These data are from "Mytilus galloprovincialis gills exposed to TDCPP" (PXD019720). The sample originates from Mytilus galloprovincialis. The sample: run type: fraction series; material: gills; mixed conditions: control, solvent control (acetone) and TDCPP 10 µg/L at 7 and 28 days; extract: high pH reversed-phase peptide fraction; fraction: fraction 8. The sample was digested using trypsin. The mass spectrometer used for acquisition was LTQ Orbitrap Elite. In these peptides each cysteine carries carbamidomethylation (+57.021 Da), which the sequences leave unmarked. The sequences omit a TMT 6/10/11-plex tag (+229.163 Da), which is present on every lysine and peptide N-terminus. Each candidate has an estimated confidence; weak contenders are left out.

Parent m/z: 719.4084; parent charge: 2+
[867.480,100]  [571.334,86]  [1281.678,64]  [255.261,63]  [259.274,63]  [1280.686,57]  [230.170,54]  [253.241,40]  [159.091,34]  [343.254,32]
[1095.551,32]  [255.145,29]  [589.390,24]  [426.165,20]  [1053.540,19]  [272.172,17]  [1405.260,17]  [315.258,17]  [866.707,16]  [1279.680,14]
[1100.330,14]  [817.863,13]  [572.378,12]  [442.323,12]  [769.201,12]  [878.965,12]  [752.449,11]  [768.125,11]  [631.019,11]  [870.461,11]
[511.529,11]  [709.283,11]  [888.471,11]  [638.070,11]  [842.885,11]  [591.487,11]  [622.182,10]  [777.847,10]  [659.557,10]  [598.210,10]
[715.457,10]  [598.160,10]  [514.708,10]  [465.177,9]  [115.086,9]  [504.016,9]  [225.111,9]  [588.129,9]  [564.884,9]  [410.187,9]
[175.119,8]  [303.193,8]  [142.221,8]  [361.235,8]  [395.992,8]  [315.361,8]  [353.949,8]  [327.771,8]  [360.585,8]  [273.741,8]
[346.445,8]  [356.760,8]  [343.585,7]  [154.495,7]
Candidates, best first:
* IVFYDWLPR (99%)
Molecular formula: C69[13C]4H105N14[15N]O15 | Theoretical neutral mass: 1436.8019 Da | Precursor mass error: +0.2 ppm | Intensity explained: 40% | From protein: NAD(P)H oxidase (H2O2-forming) (MGAL_10B003361, A0A8B6EV54) | Residues: 300-308 | Protein's organism: Mytilus galloprovincialis | Measured neutral mass: 1436.802 Da | Order not shown by the fragments: W6-L7
Peaks accounted for:
175.119 → y1
272.172 → y2
571.334 → y4
1095.551 → y8
343.254 → b1
442.323 → b2
589.390 → b3
752.449 → b4
867.480 → b5
255.145 → y2-NH3
315.258 → a1
426.165 → FYD internal
465.177 → YDW internal
159.091 → W immonium
230.170 → whole tag